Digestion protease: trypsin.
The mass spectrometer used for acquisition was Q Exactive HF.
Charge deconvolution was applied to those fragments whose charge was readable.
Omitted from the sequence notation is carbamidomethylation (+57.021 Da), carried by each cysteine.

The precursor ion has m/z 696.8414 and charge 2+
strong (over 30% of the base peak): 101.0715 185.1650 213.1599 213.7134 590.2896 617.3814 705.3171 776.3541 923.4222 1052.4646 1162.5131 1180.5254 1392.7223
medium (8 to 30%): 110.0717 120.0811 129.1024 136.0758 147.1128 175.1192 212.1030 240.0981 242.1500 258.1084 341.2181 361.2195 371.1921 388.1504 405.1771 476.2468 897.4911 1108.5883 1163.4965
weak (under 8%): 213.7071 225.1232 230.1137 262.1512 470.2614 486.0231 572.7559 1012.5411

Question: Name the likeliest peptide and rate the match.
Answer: VLQQ(deam)FADNDVSR
Certainty: almost certain, 99%

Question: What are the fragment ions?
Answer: 175.1192 y1; 262.1512 y2; 361.2195 y3; 476.2468 y4; 590.2896 y5; 705.3171 y6; 776.3541 y7; 923.4222 y8; 1052.4646 y9; 1180.5254 y10; 213.1599 b2; 341.2181 b3; 470.2614 b4; 1162.5131 y10-H2O; 1163.4965 y10-NH3; 185.1650 a2; 230.1137 QQ(deam)-CO internal; 242.1500 LQ internal; 258.1084 QQ(deam) internal; 371.1921 LQQ(deam) internal; 405.1771 QQ(deam)F internal; 101.0715 Q immonium; 120.0811 F immonium

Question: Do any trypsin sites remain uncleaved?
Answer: No, none.

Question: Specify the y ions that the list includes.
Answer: y1, y2, y3, y4, y5, y6, y7, y8, y9 and y10.

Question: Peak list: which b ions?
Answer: b2, b3 and b4.